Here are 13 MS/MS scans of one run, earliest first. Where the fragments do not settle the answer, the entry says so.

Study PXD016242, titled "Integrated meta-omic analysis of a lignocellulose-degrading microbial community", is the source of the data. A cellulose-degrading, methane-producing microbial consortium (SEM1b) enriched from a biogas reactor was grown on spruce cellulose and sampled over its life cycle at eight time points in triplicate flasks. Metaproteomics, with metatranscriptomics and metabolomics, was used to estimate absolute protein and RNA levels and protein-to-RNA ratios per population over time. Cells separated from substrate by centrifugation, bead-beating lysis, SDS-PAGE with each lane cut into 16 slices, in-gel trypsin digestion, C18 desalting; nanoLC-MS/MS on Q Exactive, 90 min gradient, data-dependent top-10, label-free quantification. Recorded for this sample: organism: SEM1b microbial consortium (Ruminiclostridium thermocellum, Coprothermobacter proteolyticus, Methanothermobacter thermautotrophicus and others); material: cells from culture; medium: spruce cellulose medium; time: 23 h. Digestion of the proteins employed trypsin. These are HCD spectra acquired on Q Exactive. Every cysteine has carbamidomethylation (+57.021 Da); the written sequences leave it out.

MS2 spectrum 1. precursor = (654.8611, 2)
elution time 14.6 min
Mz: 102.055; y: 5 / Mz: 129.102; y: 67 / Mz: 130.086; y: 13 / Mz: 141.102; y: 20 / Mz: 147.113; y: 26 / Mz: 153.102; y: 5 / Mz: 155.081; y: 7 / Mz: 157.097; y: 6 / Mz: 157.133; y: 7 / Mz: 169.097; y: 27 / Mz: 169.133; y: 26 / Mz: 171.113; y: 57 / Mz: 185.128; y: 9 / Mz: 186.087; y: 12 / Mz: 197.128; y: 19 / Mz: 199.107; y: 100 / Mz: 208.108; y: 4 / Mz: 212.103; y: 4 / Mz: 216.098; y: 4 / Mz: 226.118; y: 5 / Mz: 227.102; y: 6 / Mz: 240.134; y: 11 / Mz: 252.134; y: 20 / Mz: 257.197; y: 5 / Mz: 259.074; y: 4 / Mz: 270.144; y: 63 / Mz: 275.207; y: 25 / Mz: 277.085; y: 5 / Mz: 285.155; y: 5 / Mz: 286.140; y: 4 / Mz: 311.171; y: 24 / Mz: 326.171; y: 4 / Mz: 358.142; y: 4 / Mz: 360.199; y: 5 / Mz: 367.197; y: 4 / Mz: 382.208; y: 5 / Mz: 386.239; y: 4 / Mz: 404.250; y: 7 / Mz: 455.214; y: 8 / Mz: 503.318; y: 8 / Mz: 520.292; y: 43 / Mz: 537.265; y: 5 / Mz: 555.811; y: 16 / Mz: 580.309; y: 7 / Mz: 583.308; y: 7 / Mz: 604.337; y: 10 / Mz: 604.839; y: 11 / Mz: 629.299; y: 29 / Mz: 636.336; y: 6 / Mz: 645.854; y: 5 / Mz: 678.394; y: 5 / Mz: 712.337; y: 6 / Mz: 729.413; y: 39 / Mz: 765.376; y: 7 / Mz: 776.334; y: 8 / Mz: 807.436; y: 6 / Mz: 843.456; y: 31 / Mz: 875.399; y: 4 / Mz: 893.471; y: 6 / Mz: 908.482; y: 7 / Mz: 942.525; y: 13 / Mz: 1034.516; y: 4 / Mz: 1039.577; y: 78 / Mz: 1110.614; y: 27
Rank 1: unassigned

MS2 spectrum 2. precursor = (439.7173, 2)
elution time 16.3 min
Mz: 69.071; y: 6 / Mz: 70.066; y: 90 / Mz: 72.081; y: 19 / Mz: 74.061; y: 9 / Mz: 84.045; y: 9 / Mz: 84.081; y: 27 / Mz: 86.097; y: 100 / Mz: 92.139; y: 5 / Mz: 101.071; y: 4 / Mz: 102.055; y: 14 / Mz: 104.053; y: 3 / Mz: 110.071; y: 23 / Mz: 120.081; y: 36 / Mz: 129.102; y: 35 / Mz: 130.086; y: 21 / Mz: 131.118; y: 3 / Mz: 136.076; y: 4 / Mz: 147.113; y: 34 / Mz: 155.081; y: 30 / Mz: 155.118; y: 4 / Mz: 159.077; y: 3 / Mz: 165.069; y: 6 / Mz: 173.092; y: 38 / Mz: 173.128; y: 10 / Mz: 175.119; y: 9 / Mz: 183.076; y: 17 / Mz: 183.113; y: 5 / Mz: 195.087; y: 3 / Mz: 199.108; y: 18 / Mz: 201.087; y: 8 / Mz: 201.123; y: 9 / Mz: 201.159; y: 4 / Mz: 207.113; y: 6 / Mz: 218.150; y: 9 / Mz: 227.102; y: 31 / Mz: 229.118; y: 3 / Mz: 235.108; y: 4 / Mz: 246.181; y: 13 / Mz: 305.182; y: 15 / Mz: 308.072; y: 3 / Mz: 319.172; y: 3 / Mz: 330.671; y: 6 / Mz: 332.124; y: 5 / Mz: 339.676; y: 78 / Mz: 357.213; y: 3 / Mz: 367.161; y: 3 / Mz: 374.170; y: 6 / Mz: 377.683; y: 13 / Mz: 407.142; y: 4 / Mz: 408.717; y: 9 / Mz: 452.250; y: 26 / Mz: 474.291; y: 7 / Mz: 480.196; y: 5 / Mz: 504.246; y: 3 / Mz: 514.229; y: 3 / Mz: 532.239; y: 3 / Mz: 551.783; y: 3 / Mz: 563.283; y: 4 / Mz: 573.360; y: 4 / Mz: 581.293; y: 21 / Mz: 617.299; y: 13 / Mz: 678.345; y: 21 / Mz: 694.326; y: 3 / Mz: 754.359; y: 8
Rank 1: EAPEFSAK (0.95)
Mass error: +2.2 ppm | Share of listed intensity explained: 62%
Peak assignments:
m/z 70.066: Imm-P
m/z 84.045: Imm-E-H2O
m/z 84.081: Imm-K-NH3
m/z 102.055: a1+
m/z 120.081: Imm-F
m/z 129.102: y1-H2O+
m/z 130.086: y1-NH3+
m/z 147.113: y1+
m/z 159.077: int. SA
m/z 173.092: a2+
m/z 183.076: b2-H2O+
m/z 199.108: int. PE-CO
m/z 201.087: b2+
m/z 201.123: y2-NH3+
m/z 207.113: int. FS-CO
m/z 218.150: y2+
m/z 227.102: int. PE
m/z 235.108: int. FS
m/z 305.182: y3+
m/z 330.671: y6-H2O++
m/z 339.676: y6++
m/z 374.170: int. PEF
m/z 452.250: y4+
m/z 532.239: int. PEFSA
m/z 563.283: y5-H2O+
m/z 581.293: y5+
m/z 678.345: y6+

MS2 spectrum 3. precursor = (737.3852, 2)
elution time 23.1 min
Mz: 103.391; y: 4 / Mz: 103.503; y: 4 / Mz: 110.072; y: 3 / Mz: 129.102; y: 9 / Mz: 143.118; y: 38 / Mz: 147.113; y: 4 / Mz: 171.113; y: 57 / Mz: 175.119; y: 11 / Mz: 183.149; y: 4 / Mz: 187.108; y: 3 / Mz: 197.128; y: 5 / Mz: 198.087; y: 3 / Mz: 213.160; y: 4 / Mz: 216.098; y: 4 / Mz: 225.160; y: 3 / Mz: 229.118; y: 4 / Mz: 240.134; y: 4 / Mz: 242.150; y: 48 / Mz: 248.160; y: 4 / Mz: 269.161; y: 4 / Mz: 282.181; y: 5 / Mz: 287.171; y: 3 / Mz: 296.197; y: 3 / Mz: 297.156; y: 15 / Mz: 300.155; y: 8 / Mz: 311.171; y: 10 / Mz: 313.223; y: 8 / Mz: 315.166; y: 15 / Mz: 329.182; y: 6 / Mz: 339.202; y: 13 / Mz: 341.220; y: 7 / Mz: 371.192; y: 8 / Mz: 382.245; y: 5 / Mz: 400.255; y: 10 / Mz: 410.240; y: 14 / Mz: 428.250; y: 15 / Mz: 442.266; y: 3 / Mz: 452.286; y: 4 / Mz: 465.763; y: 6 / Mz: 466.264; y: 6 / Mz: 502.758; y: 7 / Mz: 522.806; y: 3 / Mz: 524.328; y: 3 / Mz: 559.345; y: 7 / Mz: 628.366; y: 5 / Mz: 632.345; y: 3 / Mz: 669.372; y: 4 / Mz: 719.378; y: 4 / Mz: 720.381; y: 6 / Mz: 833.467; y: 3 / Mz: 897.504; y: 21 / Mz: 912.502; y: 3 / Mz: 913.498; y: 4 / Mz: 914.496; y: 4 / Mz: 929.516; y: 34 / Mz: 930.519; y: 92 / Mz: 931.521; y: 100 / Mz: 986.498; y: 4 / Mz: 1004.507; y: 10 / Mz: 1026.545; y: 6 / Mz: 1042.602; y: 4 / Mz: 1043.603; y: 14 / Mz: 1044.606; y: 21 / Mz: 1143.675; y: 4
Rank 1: not identified

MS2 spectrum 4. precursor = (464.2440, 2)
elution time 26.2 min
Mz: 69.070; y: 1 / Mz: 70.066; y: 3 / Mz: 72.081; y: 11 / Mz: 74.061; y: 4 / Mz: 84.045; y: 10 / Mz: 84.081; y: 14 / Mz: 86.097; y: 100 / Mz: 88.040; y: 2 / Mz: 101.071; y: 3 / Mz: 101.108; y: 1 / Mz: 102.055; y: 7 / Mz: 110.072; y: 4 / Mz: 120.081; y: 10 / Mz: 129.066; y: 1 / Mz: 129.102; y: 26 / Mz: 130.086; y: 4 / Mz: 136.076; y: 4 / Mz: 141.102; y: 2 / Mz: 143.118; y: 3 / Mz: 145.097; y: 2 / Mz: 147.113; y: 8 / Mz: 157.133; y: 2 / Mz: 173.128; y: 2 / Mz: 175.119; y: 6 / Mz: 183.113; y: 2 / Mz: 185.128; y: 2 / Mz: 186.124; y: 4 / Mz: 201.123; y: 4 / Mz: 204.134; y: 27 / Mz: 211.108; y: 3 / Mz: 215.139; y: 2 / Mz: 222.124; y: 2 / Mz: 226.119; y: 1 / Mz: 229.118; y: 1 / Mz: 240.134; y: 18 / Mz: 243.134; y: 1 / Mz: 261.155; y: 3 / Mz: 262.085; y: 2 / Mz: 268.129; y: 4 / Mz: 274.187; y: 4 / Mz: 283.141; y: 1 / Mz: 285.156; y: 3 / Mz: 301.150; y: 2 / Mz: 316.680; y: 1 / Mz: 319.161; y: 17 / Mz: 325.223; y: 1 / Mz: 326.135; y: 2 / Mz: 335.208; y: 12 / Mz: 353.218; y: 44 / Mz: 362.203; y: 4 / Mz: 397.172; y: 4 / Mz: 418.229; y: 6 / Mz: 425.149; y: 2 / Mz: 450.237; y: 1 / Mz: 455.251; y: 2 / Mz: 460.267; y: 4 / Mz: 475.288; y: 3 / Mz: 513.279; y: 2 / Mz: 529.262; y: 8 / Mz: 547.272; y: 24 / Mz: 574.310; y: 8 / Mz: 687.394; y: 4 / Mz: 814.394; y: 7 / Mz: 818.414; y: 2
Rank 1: no reliable match

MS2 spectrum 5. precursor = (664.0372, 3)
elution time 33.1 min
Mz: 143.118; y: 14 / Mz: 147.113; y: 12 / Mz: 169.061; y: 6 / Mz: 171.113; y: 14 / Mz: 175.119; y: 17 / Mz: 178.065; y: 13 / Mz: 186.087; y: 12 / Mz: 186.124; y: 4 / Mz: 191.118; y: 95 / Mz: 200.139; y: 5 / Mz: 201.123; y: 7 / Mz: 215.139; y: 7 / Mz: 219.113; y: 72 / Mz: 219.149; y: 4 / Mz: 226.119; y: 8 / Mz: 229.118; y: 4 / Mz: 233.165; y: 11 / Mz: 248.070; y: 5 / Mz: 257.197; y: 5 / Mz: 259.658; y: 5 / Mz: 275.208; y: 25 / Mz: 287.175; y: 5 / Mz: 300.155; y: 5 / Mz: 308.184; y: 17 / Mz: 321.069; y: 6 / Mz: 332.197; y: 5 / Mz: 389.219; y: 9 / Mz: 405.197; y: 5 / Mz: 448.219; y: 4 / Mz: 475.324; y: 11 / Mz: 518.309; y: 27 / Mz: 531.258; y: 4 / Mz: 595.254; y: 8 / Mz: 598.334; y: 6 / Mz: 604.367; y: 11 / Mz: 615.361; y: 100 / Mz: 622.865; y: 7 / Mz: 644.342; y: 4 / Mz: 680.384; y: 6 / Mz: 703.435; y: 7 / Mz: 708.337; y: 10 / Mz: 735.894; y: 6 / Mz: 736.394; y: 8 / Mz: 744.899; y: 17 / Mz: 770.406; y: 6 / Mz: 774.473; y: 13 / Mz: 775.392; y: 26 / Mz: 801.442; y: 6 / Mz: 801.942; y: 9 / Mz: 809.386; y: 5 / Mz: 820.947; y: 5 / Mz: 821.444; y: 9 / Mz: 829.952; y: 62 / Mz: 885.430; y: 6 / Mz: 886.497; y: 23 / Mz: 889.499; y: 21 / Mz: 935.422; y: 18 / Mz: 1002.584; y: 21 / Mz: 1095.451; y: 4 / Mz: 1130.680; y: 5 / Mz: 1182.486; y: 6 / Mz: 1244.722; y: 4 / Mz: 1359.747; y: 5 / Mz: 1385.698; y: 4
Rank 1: unidentified

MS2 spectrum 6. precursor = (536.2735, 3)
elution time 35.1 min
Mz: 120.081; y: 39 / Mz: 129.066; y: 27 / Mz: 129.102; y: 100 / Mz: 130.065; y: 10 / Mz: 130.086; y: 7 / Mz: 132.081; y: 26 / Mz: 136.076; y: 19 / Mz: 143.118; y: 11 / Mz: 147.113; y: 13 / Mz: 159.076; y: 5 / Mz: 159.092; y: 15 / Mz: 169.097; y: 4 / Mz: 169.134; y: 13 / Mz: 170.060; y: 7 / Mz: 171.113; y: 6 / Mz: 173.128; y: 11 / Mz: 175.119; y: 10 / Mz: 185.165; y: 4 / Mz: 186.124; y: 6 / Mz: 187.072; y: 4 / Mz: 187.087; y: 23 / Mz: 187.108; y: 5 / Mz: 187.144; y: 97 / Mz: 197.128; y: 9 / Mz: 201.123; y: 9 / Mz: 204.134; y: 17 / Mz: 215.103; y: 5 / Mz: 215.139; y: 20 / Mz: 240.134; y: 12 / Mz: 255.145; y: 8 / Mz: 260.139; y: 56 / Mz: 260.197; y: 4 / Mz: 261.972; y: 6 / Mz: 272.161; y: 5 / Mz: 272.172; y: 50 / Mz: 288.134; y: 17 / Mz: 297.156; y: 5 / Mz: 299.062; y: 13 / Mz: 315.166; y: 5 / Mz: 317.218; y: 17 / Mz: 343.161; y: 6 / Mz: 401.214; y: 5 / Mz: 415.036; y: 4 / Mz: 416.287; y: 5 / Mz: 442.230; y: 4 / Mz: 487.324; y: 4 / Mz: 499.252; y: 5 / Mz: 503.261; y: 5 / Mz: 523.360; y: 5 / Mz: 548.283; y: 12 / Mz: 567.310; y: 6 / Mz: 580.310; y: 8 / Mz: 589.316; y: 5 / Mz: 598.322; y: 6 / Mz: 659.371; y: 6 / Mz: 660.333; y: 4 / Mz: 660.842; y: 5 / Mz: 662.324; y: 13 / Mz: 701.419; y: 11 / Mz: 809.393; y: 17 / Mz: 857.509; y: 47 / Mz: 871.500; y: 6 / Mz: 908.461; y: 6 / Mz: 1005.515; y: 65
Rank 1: no peptide assigned

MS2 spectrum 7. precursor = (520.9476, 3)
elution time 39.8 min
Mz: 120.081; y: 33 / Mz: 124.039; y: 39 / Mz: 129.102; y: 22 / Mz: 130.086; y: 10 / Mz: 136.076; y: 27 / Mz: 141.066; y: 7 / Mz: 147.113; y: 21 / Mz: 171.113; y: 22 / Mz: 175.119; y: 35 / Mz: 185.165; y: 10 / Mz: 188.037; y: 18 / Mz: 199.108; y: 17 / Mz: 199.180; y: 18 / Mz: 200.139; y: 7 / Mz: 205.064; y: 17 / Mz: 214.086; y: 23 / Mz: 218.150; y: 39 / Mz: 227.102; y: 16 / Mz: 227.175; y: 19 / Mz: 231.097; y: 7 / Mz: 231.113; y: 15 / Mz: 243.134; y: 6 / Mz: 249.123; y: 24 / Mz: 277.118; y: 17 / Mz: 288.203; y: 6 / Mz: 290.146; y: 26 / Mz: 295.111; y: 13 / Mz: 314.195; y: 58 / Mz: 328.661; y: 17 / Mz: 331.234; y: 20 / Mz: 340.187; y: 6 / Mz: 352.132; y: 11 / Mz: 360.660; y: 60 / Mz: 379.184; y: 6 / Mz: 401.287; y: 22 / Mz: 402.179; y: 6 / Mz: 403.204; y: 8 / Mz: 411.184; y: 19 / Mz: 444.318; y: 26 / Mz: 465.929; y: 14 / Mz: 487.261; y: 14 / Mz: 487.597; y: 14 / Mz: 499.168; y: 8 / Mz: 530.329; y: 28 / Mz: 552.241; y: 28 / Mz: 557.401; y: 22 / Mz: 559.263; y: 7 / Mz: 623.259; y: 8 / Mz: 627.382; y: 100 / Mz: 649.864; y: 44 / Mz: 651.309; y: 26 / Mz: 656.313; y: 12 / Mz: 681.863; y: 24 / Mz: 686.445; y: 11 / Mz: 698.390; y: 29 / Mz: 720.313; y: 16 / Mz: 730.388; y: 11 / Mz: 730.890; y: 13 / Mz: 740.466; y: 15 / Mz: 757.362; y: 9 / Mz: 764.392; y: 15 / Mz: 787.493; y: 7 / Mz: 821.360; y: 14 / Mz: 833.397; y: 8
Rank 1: none found
Seems to contain ions of: GM[Oxidation]FM[Oxidation]YNTEILIAK (3+, m/z 521.59): y1+ 147.113, b2+ 205.064, y2+ 218.150, y3+ 331.234, b3+ 352.132, y4+ 444.318, b4+ 499.168, y5+ 557.401, y6+ 686.445, y7+ 787.493

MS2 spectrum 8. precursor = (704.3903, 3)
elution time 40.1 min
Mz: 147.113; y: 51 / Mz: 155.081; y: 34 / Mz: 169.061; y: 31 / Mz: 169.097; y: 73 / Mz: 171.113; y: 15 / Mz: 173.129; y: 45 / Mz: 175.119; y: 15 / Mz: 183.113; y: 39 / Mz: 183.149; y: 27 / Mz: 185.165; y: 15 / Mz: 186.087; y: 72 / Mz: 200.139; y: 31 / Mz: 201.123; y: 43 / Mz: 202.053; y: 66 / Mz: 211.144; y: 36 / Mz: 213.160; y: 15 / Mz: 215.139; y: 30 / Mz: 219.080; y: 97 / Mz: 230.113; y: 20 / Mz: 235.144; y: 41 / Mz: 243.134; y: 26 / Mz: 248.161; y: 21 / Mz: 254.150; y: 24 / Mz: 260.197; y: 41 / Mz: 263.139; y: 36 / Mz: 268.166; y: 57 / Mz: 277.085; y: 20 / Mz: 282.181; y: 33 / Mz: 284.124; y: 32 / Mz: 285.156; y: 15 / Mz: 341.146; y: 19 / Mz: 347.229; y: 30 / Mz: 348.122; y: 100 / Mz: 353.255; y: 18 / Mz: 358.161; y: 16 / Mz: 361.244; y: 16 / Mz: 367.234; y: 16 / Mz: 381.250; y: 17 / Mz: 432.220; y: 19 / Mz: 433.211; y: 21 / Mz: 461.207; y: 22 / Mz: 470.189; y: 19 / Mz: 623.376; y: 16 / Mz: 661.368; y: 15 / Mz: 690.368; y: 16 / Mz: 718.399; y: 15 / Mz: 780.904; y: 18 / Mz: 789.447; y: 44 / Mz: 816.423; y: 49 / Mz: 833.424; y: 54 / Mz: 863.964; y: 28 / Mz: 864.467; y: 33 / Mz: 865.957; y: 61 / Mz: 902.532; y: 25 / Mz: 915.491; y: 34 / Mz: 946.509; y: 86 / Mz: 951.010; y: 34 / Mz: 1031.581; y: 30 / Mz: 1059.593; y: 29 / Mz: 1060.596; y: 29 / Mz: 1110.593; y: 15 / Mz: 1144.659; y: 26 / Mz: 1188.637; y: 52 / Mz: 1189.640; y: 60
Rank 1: LPAVVAINRFPQDTEAELK (0.90)
Mass error: +3.2 ppm | Share of listed intensity explained: 20%
Peak assignments:
m/z 147.113: y1+
m/z 183.149: a2+
m/z 211.144: b2+
m/z 260.197: y2+
m/z 282.181: b3+
m/z 353.255: a4+
m/z 381.250: b4+
m/z 690.368: y6+
m/z 780.904: y13++
m/z 816.423: y14++
m/z 865.957: y15++
m/z 915.491: y16++
m/z 951.010: y17++
Likely interfering peptide: AM[Oxidation]EIIDELETVK (2+, m/z 703.86): b2+ 219.080, y3+ 347.229, b3+ 348.122, b4+ 461.207, y6+ 718.399, y7+ 833.424, y8+ 946.509, y9+ 1059.593, y10+ 1188.637

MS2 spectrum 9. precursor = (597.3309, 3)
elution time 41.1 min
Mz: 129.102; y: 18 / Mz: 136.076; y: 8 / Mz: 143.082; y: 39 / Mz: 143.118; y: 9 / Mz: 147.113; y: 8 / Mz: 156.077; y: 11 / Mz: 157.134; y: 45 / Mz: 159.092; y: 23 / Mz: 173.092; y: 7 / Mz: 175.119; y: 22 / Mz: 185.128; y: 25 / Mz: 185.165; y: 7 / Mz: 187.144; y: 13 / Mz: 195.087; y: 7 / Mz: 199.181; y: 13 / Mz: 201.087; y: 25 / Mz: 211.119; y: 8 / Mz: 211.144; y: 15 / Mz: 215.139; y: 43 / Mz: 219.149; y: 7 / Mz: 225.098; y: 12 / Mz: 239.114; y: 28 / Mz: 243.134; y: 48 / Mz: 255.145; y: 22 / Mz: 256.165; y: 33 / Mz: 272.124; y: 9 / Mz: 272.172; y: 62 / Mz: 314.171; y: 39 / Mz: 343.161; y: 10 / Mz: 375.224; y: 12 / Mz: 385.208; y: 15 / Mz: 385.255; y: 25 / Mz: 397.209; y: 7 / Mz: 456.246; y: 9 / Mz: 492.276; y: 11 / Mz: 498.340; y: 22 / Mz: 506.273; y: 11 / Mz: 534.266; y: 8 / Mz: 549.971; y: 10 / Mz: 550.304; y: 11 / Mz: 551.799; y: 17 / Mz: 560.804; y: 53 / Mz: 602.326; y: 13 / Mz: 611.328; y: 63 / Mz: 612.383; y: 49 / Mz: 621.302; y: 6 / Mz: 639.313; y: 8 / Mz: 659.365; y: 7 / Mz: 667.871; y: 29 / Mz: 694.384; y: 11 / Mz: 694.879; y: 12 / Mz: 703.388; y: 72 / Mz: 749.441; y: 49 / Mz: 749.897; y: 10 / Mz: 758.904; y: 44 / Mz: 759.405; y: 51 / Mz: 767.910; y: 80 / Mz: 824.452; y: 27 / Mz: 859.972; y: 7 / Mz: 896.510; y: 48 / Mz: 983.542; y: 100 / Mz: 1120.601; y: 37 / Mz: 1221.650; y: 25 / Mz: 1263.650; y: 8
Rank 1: no reliable match

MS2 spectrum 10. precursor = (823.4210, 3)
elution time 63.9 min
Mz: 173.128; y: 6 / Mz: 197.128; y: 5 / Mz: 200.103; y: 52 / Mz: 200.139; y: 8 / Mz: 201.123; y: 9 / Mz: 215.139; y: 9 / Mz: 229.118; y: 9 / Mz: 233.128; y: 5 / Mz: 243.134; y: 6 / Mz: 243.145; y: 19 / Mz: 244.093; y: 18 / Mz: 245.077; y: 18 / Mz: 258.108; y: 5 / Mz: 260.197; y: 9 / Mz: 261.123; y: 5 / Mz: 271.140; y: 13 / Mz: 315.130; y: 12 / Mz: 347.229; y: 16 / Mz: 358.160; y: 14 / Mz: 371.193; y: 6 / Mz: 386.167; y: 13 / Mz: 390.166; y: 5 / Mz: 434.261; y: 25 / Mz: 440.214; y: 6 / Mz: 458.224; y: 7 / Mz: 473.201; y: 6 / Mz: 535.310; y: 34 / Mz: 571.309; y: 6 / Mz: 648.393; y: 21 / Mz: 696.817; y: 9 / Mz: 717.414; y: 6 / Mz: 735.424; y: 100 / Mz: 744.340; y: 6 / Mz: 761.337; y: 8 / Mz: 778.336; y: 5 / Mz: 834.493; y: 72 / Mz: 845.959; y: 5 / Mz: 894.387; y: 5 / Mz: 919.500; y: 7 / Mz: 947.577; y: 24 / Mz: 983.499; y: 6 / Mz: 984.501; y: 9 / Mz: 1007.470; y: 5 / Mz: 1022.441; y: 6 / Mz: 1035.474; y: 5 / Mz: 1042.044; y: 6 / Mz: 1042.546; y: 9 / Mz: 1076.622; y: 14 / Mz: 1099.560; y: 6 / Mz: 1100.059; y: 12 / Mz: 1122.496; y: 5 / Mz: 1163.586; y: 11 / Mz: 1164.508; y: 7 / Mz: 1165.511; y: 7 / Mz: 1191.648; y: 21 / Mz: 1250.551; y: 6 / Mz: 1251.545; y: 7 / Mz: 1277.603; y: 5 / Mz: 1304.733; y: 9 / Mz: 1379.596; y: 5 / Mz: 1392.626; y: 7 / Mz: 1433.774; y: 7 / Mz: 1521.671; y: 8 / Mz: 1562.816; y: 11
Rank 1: no confident match

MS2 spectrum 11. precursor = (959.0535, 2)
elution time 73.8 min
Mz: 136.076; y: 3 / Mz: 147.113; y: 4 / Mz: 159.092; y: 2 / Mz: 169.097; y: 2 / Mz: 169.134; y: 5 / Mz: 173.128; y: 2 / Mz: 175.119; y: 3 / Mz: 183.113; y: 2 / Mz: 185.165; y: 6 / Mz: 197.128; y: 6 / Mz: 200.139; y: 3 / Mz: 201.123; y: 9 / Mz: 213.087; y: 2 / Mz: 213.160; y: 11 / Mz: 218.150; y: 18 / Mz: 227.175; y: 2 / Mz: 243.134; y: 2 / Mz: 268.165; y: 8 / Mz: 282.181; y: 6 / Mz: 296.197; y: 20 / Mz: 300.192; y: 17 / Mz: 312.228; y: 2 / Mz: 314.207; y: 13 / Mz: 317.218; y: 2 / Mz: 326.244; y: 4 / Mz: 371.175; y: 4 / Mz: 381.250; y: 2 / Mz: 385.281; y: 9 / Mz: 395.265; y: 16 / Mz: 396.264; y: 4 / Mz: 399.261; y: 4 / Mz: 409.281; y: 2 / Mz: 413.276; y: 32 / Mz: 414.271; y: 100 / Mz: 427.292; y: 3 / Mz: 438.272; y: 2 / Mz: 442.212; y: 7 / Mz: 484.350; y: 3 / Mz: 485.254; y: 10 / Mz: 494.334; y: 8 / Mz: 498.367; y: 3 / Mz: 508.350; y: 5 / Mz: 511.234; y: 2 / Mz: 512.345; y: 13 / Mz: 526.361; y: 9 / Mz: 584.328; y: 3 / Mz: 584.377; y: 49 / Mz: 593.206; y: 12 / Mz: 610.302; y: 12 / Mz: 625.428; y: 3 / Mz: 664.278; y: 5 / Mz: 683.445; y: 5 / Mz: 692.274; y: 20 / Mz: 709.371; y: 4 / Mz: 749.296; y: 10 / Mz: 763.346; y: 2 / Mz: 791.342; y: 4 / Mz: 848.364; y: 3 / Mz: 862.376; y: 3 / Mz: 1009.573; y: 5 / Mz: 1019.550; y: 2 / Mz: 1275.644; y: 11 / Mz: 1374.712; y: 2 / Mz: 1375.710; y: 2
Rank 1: no reliable match

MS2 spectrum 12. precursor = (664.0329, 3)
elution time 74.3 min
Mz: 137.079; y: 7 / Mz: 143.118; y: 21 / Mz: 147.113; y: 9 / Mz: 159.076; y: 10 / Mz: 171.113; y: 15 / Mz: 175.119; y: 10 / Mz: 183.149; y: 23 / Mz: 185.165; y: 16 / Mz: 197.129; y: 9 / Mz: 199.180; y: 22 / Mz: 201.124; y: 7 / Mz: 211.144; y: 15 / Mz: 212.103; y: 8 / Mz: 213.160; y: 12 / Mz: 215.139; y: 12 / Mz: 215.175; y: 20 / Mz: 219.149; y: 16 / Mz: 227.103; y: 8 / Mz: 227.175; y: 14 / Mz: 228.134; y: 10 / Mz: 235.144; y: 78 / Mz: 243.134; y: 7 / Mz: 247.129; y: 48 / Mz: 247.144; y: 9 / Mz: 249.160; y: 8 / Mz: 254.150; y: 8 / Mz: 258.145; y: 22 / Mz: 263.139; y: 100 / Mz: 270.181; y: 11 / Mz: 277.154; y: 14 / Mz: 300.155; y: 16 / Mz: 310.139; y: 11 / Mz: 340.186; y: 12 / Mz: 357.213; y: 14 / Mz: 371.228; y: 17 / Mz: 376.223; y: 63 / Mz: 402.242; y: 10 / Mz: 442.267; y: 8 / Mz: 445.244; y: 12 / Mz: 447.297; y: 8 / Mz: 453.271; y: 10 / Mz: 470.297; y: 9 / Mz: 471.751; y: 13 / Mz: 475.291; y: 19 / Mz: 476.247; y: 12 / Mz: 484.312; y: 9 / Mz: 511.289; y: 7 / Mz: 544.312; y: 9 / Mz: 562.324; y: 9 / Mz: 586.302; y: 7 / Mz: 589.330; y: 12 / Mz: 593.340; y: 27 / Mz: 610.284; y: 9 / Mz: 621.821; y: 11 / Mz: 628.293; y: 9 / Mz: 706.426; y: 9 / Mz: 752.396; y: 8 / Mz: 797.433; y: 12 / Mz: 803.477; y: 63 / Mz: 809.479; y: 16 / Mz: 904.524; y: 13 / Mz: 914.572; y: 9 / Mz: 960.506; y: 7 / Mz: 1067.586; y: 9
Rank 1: no reliable match

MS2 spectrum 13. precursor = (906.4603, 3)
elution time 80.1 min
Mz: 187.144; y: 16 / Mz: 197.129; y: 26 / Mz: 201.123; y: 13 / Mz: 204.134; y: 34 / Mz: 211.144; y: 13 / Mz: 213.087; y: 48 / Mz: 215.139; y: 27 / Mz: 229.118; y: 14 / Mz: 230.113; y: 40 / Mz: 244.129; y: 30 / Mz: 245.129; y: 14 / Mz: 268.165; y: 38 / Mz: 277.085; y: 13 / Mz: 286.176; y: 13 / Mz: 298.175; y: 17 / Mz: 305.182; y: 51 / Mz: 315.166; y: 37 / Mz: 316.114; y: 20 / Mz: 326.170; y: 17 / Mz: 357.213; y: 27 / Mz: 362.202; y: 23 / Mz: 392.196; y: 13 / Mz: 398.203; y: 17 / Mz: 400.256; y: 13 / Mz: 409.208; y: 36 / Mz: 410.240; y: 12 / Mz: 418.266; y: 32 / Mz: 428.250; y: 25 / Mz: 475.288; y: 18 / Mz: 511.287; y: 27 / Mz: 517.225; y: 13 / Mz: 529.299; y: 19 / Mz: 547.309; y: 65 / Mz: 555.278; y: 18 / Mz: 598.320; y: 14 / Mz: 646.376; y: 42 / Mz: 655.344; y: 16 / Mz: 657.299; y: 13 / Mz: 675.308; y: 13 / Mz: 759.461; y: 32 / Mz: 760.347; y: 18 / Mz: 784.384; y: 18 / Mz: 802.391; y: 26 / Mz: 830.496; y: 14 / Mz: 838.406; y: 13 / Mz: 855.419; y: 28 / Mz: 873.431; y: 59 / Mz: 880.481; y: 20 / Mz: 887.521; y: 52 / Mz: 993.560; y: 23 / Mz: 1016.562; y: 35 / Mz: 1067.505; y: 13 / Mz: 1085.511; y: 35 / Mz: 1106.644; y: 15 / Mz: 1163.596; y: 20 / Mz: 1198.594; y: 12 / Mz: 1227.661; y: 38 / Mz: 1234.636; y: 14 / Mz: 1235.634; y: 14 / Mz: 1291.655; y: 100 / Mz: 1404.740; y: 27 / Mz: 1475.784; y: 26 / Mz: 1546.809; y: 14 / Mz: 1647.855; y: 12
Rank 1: no peptide assigned